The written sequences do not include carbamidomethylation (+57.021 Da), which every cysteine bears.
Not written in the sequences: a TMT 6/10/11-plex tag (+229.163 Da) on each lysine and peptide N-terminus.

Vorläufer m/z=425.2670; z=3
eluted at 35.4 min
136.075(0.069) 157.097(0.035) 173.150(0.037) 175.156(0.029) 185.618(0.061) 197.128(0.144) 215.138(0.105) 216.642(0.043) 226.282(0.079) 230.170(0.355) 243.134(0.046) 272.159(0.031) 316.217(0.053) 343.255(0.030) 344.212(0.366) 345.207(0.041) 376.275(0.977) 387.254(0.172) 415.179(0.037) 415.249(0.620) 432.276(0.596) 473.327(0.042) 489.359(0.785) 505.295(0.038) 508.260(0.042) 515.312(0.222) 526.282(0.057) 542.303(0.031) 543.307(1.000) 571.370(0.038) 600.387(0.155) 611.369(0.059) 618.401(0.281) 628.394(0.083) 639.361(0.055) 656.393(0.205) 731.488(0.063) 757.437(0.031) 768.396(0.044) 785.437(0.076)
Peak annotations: 376.275 (y1 +K) | 489.359 (y2 +L) | 618.401 (y3 +E) | 731.488 (y4 +L) | 344.212 (b1 +N) | 415.249 (b2 +A) | 543.307 (b3 +Q) | 656.393 (b4 +L) | 785.437 (b5 +E) | 600.387 (y3-H2O) | 526.282 (b3-NH3) | 639.361 (b4-NH3) | 316.217 (a1) | 387.254 (a2) | 515.312 (a3) | 628.394 (a4) | 757.437 (a5) | 215.138 (internal LE-CO) | 243.134 (internal LE) | 230.170 (whole tag)
Top hit: NAQLELK (very high, 99%)
Formula: C51[13C]8H102N12[15N]2O16; Calculated mass: 1272.7807 Da; Mass error: -1.2 ppm; Matched intensity: 79%; Bonds covered: 6 of 6; Protein match: DnaJ homolog subfamily C member 7 (DNAJC7, Q99615); Residues: 369-375; Organism: Homo sapiens; Precursor neutral mass: 1272.779 Da

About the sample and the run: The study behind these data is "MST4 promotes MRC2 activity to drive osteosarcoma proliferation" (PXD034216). This sample is of Homo sapiens origin. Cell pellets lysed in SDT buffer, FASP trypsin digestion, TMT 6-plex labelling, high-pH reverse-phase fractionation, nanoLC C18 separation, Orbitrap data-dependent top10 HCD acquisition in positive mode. The sample: strain: SaOS-2; material: osteosarcoma cells; tmt mix: MST4 overexpression and empty vector control, three replicates each. The enzyme used for digestion was trypsin. The peptide ions were fragmented by HCD; the mass spectrometer was Orbitrap Fusion.